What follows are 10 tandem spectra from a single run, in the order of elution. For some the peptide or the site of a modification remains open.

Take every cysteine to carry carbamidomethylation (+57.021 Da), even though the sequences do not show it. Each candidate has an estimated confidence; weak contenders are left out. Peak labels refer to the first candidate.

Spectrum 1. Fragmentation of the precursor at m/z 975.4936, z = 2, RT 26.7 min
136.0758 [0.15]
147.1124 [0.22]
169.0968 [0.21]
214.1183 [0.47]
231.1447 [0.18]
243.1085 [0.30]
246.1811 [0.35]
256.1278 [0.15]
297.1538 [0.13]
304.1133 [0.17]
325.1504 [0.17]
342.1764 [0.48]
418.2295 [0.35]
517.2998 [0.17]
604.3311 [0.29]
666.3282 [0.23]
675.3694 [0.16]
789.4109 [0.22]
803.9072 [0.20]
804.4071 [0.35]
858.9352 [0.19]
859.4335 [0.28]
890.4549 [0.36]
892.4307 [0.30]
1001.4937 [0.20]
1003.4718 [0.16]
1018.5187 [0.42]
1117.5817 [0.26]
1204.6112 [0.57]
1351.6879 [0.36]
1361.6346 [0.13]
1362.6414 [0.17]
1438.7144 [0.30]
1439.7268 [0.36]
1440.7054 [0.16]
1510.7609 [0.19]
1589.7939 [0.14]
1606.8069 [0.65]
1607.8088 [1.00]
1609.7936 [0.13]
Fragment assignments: y1 (147.11), y2 (246.18), y4 (418.23), y5 (517.30), y6 (604.33), y7 (675.37), y8 (789.41), y9 (890.45), y10 (1018.52), y11 (1117.58), y12 (1204.61), y13 (1351.69), y14 (1438.71), y16 (1606.81), y16^2+ (803.91), b2 (214.12), b3 (342.18), y10-NH3 (1001.49), y16-NH3 (1589.79), y17-H2O^2+ (858.94), y17-NH3^2+ (859.43), b3-NH3 (325.15), int. PA (169.10), int. NQ (243.11), int. PAS (256.13), int. QPA (297.15), y16^2+ isotope (804.41), y14 isotope (1439.73), y16 isotope (1607.81)
Peptide candidates:
- VNQPASFSVQTNASVGDVK at M+2, 99%
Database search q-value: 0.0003
Precursor neutral mass: 1948.973 Da (M+2 peak)

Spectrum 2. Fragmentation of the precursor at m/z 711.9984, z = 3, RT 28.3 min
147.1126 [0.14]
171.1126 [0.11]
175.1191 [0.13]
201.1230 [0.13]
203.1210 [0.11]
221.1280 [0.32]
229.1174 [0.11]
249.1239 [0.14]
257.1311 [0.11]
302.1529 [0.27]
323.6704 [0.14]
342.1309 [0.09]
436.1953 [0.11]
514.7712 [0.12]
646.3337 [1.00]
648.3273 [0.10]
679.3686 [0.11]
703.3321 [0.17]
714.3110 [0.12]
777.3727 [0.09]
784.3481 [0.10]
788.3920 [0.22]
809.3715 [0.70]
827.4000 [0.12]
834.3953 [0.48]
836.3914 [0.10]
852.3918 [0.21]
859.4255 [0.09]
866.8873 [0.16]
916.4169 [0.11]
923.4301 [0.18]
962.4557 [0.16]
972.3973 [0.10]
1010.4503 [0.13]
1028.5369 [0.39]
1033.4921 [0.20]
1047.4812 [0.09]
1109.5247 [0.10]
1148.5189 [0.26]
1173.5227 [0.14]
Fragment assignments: y1 (175.12), y3 (436.20), y5 (646.33), y5^2+ (323.67), y6 (777.37), y7 (834.40), y8 (962.46), y9 (1033.49), y10 (1148.52), y12^2+ (703.33), y14^2+ (809.37), y15^2+ (866.89), y16^2+ (916.42), y18^2+ (1010.45), b2 (171.11), b3 (302.15), b15-NH3^2+ (784.35), int. PDE (342.13)
Peptide candidates:
- LGMVDPDEKDAQGMPLTCR at M+1, 99%
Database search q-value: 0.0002
Precursor neutral mass: 2132.973 Da (M+1 peak)

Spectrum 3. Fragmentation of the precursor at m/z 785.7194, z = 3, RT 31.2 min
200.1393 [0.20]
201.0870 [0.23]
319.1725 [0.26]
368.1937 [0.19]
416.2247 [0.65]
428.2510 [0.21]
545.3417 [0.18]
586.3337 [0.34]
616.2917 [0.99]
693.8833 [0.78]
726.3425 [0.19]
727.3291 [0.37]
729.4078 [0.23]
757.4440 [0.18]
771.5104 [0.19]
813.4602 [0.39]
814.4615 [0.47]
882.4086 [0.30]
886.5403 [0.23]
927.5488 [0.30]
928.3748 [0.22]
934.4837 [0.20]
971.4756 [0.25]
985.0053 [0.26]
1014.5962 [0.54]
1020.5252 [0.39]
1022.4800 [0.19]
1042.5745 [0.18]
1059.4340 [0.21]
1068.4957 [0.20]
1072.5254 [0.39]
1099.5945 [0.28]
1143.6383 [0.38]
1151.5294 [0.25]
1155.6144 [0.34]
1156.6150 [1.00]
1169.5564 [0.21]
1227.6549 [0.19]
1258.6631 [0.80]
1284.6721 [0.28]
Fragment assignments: y6 (616.29), y9 (971.48), y10 (1072.53), b8 (882.41), b9 (1068.50), y7-H2O (726.34), y7-NH3 (727.33), b10-H2O (1151.53)
Peptide candidates:
- YTHPTPNAWTITNIQPEDAGK at M+1, 90%
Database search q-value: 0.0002
Precursor neutral mass: 2354.136 Da (M+1 peak)

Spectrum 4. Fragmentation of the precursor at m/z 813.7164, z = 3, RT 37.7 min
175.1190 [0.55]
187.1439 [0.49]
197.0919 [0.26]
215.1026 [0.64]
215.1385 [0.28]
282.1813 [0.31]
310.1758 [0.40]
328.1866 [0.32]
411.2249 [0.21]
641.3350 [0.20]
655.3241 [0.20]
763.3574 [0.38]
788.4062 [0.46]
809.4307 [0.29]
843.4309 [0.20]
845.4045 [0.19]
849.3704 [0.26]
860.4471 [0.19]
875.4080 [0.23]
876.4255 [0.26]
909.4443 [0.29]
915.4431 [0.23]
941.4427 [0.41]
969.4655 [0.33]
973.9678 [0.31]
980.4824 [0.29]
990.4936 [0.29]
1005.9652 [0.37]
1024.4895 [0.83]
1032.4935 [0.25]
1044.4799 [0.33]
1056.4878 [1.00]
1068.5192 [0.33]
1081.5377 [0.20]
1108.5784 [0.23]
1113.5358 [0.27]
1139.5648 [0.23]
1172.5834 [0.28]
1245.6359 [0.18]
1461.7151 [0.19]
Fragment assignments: y1 (175.12), y7 (876.43), b12 (1245.64)
Peptide candidates:
- YGHGTIVSVSPFDAEADCELLR at M+3, 45%
Precursor neutral mass: 2438.127 Da (M+3 peak)

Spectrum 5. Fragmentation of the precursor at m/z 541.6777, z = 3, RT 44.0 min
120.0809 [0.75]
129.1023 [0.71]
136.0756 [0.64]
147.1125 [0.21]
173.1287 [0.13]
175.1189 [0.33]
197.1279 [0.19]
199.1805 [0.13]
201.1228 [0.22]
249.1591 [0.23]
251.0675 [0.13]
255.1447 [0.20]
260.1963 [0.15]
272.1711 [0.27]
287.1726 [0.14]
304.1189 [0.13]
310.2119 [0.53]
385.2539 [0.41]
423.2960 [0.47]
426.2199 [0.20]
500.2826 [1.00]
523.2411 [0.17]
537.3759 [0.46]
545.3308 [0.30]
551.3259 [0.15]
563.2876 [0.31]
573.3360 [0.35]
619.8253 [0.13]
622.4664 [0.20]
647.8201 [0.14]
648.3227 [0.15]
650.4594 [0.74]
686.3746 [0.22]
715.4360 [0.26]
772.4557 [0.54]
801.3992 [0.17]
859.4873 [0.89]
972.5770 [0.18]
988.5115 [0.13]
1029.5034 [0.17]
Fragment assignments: y1 (147.11), y2 (260.20), y5 (545.33), y7 (715.44), y8 (772.46), y9 (859.49), y10 (972.58), b5 (537.38), b6 (650.46), y1-H2O (129.10), a6 (622.47), int. PVL (310.21), int. PVLI (423.30)
Peptide candidates:
- KVPVLIISGGLGDLIK at M+1, 99%
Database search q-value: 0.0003
Precursor neutral mass: 1622.011 Da (M+1 peak)

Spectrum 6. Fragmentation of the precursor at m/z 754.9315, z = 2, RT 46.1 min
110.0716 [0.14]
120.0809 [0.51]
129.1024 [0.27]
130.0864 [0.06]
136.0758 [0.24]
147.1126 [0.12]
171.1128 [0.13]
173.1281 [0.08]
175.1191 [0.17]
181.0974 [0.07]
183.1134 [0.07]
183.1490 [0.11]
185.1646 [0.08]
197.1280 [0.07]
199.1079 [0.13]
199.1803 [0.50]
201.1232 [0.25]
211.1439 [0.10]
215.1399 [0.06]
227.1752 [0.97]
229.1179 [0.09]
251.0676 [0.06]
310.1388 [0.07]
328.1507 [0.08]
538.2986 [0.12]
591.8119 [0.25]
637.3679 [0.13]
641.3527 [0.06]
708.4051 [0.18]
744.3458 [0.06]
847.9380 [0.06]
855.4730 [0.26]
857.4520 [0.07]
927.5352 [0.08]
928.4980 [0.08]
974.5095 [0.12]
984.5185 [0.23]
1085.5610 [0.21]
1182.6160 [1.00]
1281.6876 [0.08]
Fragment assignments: y1 (175.12), y4 (538.30), y5 (637.37), y6 (708.41), y7 (855.47), y8 (984.52), y9 (1085.56), y10 (1182.62), y10^2+ (591.81), y11 (1281.69), y11^2+ (641.35), b2 (227.18), a2 (199.18), int. AV (171.11), int. SL-CO (173.13), int. PT-H2O (181.10), int. SL-H2O (183.11), int. VP (197.13), int. PT (199.11), int. SL (201.12), int. PTE-H2O (310.14), int. PTE (328.15), imm(F) (120.08), imm(Y) (136.08)
Peptide candidates:
- LLVPTEFAVSLYR at M+1, 99%
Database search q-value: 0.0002
Precursor neutral mass: 1507.848 Da (M+1 peak)

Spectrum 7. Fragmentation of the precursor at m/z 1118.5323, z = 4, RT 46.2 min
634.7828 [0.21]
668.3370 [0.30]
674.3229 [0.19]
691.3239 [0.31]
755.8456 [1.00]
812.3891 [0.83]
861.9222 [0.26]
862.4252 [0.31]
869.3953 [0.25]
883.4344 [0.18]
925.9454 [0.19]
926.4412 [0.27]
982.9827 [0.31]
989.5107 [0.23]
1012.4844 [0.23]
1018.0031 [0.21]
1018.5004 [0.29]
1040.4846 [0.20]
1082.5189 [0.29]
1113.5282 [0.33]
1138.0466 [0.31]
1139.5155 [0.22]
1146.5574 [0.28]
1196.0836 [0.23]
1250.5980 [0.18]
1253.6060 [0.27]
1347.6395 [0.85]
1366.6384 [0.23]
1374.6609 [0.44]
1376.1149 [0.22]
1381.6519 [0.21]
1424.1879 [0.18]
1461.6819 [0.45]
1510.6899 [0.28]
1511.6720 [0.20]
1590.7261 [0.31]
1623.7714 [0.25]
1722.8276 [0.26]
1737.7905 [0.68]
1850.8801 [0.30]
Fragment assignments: y7 (883.43), y8 (1012.48), y9 (1113.53), y10 (1250.60), y11 (1347.64), y11^2+ (674.32), y12 (1461.68), y13 (1590.73), y14 (1737.79), y14^2+ (869.40), y15 (1850.88), y15^2+ (925.95), y17^2+ (1018.00), y18^2+ (1082.52), y19^2+ (1146.56), y20^2+ (1196.08), y21^2+ (1253.61), y23^2+ (1374.66), y24^2+ (1424.19), b6 (668.34), b10 (1139.52), b11^2+ (634.78), b12 (1381.65), b12^2+ (691.32), b13 (1510.69), b13^2+ (755.85), b14 (1623.77), b14^2+ (812.39), b15 (1722.83), b15^2+ (861.92), b17^2+ (982.98), b18^2+ (1040.48), y19-NH3^2+ (1138.05), b15^2+ isotope (862.43), y15^2+ isotope (926.44), y17^2+ isotope (1018.50)
Peptide candidates:
- DVTSHKPQMDELELVNQDVQEALIFENPHTEYTMEALR at M+1, 98%
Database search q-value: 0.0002
Precursor neutral mass: 4470.100 Da (M+1 peak)

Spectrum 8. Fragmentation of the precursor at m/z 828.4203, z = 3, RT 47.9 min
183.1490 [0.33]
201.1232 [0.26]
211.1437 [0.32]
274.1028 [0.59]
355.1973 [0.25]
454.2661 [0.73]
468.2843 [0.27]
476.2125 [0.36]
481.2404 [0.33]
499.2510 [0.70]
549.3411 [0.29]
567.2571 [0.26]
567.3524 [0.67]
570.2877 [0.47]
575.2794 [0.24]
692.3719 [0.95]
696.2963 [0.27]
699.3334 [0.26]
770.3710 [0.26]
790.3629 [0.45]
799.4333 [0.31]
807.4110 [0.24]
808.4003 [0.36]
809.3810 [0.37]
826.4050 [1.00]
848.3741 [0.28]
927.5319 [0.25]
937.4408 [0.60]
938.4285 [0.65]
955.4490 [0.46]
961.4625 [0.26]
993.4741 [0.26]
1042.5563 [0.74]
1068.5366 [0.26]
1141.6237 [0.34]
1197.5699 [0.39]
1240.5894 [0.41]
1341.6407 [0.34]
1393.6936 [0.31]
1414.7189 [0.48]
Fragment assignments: -
Peptide candidates: no peptide assigned
Precursor neutral mass: 2482.239 Da

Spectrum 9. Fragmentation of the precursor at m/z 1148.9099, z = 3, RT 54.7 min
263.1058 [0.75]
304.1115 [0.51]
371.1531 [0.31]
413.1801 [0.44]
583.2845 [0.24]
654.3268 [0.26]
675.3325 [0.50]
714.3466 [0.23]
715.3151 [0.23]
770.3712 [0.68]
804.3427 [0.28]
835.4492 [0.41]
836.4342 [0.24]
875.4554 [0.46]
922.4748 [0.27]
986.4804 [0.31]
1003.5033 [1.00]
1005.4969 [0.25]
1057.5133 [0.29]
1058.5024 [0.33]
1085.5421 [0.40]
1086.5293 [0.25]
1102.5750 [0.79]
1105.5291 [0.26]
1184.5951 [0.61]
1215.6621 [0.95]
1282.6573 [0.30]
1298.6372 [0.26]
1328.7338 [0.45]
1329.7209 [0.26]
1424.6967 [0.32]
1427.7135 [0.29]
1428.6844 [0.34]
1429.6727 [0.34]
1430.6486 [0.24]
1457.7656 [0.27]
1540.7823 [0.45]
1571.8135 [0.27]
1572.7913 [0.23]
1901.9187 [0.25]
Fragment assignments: y5 (675.33), y7 (875.46), y8 (1003.50), y9 (1102.58), y10 (1215.66), y11 (1328.73), y12 (1457.77), y13 (1571.81), y16 (1901.92), y24^2+ (1424.70), b7 (835.45), b8 (922.47), b9 (1085.54), b10 (1184.60), b11 (1298.64), b12 (1427.71), b12^2+ (714.35), b13 (1540.78), b18^2+ (1057.51), y8-NH3 (986.48), b19-NH3^2+ (1105.53)
Peptide candidates:
- HQLQSLQSYVNELSDQNEILVQTVEELER at M+3, 90%
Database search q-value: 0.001
Precursor neutral mass: 3443.708 Da (M+3 peak)

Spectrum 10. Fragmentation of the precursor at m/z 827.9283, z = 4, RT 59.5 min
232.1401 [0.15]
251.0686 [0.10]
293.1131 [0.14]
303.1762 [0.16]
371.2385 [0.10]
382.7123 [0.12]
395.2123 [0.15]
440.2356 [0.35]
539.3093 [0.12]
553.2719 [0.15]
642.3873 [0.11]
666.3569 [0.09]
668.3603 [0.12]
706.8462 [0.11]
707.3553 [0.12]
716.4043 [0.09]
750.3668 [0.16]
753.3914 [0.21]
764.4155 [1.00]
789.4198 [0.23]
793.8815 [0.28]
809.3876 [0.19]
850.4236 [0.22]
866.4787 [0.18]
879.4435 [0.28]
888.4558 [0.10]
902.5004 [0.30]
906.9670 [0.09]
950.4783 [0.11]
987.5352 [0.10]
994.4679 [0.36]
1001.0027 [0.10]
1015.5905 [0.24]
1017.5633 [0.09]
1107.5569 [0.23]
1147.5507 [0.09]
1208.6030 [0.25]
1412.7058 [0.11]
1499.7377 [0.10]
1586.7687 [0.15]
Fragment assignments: y2 (232.14), y3 (303.18), y4 (440.24), y5 (539.31), y7 (764.42), y7^2+ (382.71), y8 (879.44), y9 (994.47), y10 (1107.56), y11 (1208.60), y13 (1412.71), y13^2+ (706.85), y14 (1499.74), y14^2+ (750.37), y15 (1586.77), y15^2+ (793.88), y16^2+ (850.42), y17^2+ (906.97), y18^2+ (950.48), y19^2+ (1001.00), b6 (642.39), b7 (789.42), b7^2+ (395.21), b8 (902.50), b9 (1015.59), int. YE (293.11)
Peptide candidates:
- SVKDLVM[+15.9949]LLYETSLLSSGFTLDDPQVHAGR at M+1, 99%
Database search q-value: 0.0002
Precursor neutral mass: 3307.684 Da (M+1 peak)

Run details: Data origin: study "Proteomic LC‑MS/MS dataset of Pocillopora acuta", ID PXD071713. The specimen is from Pocillopora acuta. The study asks which coral proteins change at the onset of metamorphosis, from swimming planula to the metamorphosis-committed settler (stage 4). Pools of larvae from distinct brooding Pocillopora acuta parent colonies were sampled at both stages to consider maternal carry-over effects. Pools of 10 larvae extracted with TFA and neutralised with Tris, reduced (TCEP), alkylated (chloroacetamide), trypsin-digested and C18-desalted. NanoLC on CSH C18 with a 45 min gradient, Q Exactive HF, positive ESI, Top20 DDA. Proteolytic enzyme: trypsin. Mass spectrometer Q Exactive HF, fragmentation HCD.